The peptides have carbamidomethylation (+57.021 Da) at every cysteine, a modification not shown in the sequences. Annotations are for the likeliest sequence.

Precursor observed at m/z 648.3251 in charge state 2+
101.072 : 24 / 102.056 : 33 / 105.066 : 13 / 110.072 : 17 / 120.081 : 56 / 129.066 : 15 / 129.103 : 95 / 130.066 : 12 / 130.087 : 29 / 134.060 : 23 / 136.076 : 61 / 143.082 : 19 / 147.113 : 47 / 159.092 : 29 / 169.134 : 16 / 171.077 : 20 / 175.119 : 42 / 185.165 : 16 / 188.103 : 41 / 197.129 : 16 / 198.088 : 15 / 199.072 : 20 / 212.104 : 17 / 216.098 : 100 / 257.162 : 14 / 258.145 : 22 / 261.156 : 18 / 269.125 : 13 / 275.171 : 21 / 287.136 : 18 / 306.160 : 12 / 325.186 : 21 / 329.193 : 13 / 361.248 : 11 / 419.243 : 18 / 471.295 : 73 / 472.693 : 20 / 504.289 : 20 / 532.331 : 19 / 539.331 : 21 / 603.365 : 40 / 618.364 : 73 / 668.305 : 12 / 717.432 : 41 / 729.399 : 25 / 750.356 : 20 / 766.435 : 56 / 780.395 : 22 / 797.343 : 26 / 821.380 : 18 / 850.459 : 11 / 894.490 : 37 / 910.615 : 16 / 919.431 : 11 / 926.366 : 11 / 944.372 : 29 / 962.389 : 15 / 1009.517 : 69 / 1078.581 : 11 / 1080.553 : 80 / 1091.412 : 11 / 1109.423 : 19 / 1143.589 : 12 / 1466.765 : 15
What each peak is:
- 216.098: b2
- 1080.553: y9
- 1009.517: y8
- 136.076: imm. Y
- 766.435: y6
- 175.119: y1
- 188.103: a2
- 603.365: y5
- 894.490: y7
- 101.072: imm. Q
- 199.072: b2-NH3
- 532.331: y4
- 419.243: y3
- 287.136: b3
- 198.088: b2-H2O
- 269.125: b3-H2O
- 306.160: y2
Candidates, best first:
#1 NTADQYALLMR, probability 0.99
Modifications: none | Precursor mass error: +1.3 ppm | Bond coverage: 9 of 10 | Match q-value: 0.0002 | Protein match: Glutathione synthetase (Tb07.5F10.660, Q57UN0) | Residues: 266-276 | Organism: Trypanosoma brucei

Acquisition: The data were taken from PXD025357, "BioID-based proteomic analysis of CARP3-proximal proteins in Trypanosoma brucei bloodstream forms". Taxonomy: Trypanosoma brucei. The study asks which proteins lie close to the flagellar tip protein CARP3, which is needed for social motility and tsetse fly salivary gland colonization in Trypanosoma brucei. Sample details: material: cells; time: bloodstream form. The digestion used trypsin. Instrument used: Q Exactive. The peak lists were processed by MaxQuant, which moves fragments of known charge to their 1+ m/z.